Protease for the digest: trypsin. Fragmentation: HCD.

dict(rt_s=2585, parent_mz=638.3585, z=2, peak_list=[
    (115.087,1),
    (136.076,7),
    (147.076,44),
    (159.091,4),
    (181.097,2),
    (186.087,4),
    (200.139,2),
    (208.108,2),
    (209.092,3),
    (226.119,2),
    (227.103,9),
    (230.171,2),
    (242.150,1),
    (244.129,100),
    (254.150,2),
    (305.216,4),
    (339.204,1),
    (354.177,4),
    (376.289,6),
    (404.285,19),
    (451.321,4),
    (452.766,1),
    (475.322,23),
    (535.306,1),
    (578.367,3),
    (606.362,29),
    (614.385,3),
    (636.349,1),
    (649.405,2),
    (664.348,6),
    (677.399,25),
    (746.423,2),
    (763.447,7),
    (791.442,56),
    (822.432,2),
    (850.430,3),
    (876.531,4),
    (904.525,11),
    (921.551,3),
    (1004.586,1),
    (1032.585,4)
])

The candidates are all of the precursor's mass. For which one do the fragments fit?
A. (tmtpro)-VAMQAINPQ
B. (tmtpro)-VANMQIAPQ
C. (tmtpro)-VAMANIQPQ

Answer: C
The b and y ion matches total 6 for A, 5 for B and 9 for C.

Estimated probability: 99%
What each peak is: 147.076: y1 | 186.087: internal AN | 226.119: y2-18 | 227.103: y2-17 | 242.150: internal IQ | 244.129: y2 | 305.216: intact tag | 339.204: internal IQP | 354.177: y3-18 | 376.289: a1 | 404.285: b1 | 475.322: b2 | 578.367: a3 | 606.362: b3 | 649.405: a4 | 677.399: b4 | 763.447: a5 | 791.442: b5 | 876.531: a6 | 904.525: b6 | 1004.586: a7 | 1032.585: b7